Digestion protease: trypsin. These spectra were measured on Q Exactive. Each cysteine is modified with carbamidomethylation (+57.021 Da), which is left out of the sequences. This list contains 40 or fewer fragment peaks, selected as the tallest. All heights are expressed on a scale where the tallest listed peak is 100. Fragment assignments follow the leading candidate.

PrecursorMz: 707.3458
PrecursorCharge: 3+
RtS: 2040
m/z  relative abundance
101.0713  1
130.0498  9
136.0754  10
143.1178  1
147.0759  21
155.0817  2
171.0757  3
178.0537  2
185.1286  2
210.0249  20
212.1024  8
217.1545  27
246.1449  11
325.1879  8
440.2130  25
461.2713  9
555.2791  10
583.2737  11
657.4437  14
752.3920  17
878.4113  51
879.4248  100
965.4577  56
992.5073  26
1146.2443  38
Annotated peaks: [(461.2713, "y4"), (878.4113, "y9"), (965.4577, "y10"), (879.4248, "b8"), (440.2130, "b8++"), (992.5073, "b9"), (143.1178, "a2"), (101.0713, "imm(Q)"), (136.0754, "imm(Y)")]
Proposed sequence: GILHSDQQLYSGGSTDSQVK [0.90]
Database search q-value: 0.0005
Observed mass: 2119.016 Da
Residues whose order the peaks leave open: G1-Q8, G12-D16, S17-K20